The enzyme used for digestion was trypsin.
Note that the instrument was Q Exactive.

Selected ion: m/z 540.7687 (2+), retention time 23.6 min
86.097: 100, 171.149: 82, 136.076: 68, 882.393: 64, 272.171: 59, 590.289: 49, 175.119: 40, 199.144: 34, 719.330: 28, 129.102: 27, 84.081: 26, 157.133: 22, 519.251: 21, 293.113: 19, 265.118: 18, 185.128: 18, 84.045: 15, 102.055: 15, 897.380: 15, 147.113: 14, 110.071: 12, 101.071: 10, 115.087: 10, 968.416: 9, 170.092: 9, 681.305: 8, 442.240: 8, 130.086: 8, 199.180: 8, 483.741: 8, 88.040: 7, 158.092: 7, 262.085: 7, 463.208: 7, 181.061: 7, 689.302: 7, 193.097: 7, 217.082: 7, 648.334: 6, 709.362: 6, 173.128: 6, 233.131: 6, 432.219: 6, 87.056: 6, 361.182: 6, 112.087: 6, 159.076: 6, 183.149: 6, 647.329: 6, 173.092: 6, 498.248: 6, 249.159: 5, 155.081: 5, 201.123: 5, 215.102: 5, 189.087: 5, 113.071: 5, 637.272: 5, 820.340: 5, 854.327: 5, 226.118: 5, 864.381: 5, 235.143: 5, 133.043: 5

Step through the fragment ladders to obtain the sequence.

For precursor m/z 540.7687 and charge 2+: neutral mass 1079.523 Da.

From the C-terminus, the y series, with water plus one proton (19.018) as its origin:
y1 175.119: +156.101 = R
y? 361.182: +186.063 = a mass that would fit W, or A + D, or E + G
y? 432.219: +71.037 = A
y? 519.251: +87.032 = S
y? 590.289: +71.038 = A
y? 719.330: +129.041 = E
y? 882.393: +163.063 = Y
Gap from the last y ion to MH+: 198.14 = a mass that would fit V + V

Reading, N- to C-terminus: [gap 198.14]YEASA[gap 186.063]R (unresolved stretches are given as masses).

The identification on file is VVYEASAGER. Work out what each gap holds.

198.14 Da is VV, whose residues add up to 198.137.
186.063 Da is GE, whose residues add up to 186.064.
The peptide's calculated mass is 1079.525 Da.

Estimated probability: 99%
Fragment assignments:
171.149 → a(2)
136.076 → Imm-Y
882.393 → y(8)
590.289 → y(6)
175.119 → y(1)
199.144 → b(2)
719.330 → y(7)
519.251 → y(5)
293.113 → internal YE
265.118 → internal YE-CO
84.045 → Imm-E-H2O
102.055 → Imm-E
158.092 → y(1)-NH3
432.219 → y(4)
361.182 → y(3)
112.087 → Imm-R-NH3
159.076 → internal AS
864.381 → y(8)-H2O